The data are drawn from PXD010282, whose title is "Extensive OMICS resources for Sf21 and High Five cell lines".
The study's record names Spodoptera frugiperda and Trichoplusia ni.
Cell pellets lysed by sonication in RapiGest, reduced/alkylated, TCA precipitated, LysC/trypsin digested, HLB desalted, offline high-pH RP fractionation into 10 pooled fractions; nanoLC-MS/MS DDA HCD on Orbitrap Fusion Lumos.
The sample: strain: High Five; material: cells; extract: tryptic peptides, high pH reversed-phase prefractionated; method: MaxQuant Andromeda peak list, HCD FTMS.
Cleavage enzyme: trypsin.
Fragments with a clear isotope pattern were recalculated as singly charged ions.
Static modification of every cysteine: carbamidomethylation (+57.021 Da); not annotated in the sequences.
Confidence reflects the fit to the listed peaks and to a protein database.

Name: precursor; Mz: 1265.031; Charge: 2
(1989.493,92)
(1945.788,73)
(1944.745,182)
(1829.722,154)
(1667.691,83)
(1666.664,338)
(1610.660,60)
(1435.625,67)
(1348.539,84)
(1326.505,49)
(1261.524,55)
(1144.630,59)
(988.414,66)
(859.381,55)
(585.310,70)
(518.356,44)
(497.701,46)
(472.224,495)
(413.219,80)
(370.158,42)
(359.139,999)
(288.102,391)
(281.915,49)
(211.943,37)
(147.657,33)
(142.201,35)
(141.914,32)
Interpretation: [Acetyl]-MNALLDYGSSSSGSEEESTEHEK
How sure: 99%
PTMs: acetylation on the N-terminus | Chemical formula: C102H157N27O46S | Calculated mass: 2528.0497 Da | Explained intensity: 79% | Protein match: Uncharacterized protein LOC113504546 (LOC113504546, A0A7E5WPT7) | Protein positions: 1-23 | Protein's organism: Trichoplusia ni | Residues whose order the peaks leave open: M1-N2, G8-S11, G13-E15, E17-E20, H21-K23
Matched peaks: 288.102: b2, 359.139: b3, 413.219: y3, 472.224: b4, 585.310: b5, 859.381: y7, 988.414: y8, 1261.524: y11, 1348.539: y12, 1666.664: y16, 1829.722: y17, 1944.745: y18